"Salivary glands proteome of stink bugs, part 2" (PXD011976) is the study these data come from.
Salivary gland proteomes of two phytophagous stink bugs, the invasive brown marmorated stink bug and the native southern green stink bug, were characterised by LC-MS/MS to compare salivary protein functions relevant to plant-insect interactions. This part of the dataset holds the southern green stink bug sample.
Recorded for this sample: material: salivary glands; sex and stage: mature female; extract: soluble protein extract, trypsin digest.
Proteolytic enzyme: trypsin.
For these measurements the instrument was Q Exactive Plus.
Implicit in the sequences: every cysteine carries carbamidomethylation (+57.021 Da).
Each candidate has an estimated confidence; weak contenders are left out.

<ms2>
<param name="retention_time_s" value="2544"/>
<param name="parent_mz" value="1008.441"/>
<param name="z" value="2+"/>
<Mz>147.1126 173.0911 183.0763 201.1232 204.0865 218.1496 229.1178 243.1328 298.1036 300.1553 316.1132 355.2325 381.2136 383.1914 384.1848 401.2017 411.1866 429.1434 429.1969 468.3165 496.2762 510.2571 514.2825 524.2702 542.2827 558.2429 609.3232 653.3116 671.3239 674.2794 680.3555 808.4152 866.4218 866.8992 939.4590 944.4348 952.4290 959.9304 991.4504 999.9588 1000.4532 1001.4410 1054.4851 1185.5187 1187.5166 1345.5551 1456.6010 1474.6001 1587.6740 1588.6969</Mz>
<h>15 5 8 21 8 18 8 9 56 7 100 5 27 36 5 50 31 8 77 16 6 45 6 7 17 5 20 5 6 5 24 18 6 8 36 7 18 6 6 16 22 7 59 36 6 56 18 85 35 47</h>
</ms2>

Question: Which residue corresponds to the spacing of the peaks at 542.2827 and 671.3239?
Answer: The difference is 129.0412, which corresponds to glutamate (E), residue mass 129.0426.

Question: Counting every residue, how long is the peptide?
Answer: It contains 17 residues.

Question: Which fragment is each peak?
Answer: 147.11 (y1), 173.09 (a2), 183.08 (b2-H2O), 201.12 (y2-NH3), 218.15 (y2), 229.12 (int(DI)), 243.13 (int(IE)), 298.10 (b3-H2O), 300.16 (int(ADI)), 316.11 (b3), 381.21 (y3), 401.20 (a4), 411.19 (b4-H2O), 429.20 (b4), 510.26 (y4), 514.28 (a5), 524.27 (b5-H2O), 542.28 (b5), 609.32 (y5), 653.31 (b6-H2O), 671.32 (b6), 680.36 (y6), 808.42 (y7), 939.46 (y8), 1054.49 (y9), 1185.52 (y10), 1345.56 (y11), 1456.60 (y12-H2O), 1474.60 (y12), 1587.67 (y13)

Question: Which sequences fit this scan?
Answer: EADIIECMN[+0.9840]MQAVEYAK
ID confidence: 99%
Could also be: none close

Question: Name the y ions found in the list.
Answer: y1, y2, y3, y4, y5, y6, y7, y8, y9, y10, y11, y12 and y13.

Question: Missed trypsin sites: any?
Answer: Missed cleavages: none.

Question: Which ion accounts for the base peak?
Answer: Assignment for m/z 316.1132: b3, i.e. the first 3 residues (EAD), charge 1+.